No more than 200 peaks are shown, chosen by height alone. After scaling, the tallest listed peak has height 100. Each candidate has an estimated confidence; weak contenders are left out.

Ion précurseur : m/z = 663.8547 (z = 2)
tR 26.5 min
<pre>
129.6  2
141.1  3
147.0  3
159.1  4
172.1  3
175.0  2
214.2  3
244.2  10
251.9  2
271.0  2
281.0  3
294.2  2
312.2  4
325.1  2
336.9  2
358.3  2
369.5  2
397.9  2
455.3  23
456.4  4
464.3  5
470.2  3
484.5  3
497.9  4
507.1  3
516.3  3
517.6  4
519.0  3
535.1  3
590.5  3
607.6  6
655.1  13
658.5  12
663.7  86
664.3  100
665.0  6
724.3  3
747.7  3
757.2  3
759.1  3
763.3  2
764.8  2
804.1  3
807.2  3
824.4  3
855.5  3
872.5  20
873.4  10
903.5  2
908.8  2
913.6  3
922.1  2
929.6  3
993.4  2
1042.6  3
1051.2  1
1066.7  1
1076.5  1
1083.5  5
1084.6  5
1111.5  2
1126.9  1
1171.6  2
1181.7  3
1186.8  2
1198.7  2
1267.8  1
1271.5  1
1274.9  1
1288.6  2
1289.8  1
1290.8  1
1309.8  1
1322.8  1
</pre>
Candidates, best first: {"RSLSELADPNPK": 0.85}
PTMs: none
Error: +0.7 ppm
Intensity explained: 20%
Cleavages seen: 3 of 11
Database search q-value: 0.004
Source protein: PH and SEC7 domain-containing protein 1 (Psd, Q5DTT2)
Protein positions: 719-730
Residues the ladder does not order: R1-D8, N10-P11
Assignments: 147.0 (y1) | 358.3 (y3) | 455.3 (y4) | 872.5 (b8) | 855.5 (b8-NH3) | 244.2 (y2 or b2) | 655.1 (precursor-H2O^2+) | 456.4 (y4 isotope) | 873.4 (b8 isotope)

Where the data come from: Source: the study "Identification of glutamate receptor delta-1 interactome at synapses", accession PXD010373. Species: Mus musculus. Sample details: strain: Swiss; material: brain synaptic membrane fraction; time: postnatal day 15; extract: immunoprecipitation, on-bead tryptic digest. The protease here was trypsin. Mass spectrometer: Orbitrap Fusion Lumos. Fragmentation method: HCD. Fragment m/z values are accurate only to about 0.5.